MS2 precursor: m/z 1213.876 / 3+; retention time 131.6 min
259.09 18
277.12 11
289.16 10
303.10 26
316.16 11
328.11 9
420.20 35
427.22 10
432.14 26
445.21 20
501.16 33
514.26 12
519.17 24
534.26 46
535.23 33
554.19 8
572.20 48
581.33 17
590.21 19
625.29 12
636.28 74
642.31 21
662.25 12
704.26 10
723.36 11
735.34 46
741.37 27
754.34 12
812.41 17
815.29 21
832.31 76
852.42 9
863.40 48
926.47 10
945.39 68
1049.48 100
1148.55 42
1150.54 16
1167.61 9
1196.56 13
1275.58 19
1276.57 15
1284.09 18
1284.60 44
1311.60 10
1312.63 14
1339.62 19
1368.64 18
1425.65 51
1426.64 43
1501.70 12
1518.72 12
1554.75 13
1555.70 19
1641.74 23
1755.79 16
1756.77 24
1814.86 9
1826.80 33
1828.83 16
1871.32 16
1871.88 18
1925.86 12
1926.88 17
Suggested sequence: [+42.0106]-MEESANQLQPLSESQVANSEGGYVWQVTDMNR
Est. probability: 99%
Modifications: acetylation on the N-terminus
Calculated monoisotopic mass: 3638.6253 Da
Bonds covered: 23 of 31
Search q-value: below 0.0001
Order not shown by the fragments: M1-E2, P10-Q15, S19-E20, N31-R32
Identified fragments:
259.09 → int EE
289.16 → y2
303.10 → b2
420.20 → y3
427.22 → int PLSE
432.14 → b3
501.16 → b4-H2O
519.17 → b4
535.23 → y4
572.20 → b5-H2O
590.21 → b5
636.28 → y5
642.31 → int PLSESQ
704.26 → b6
735.34 → y6
815.29 → b7-NH3
832.31 → b7
863.40 → y7
945.39 → b8
1049.48 → y8
1148.55 → y9
1275.58 → y23-NH3++
1284.09 → y23++
1284.60 → y23++ M+1
1311.60 → y10
1339.62 → y24-NH3++
1368.64 → y11
1425.65 → y12
1641.74 → y14
1755.79 → y15
1826.80 → y16
1925.86 → y17
1926.88 → y17 M+1

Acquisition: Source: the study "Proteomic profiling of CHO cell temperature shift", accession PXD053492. Organism: Cricetulus griseus. The sample: strain: CHO-K1 (monoclonal antibody producing); material: cells; medium: SFM-II; treatment: 37 °C (no shift). Proteins were subjected to digestion with trypsin. These are HCD spectra acquired on Orbitrap Eclipse.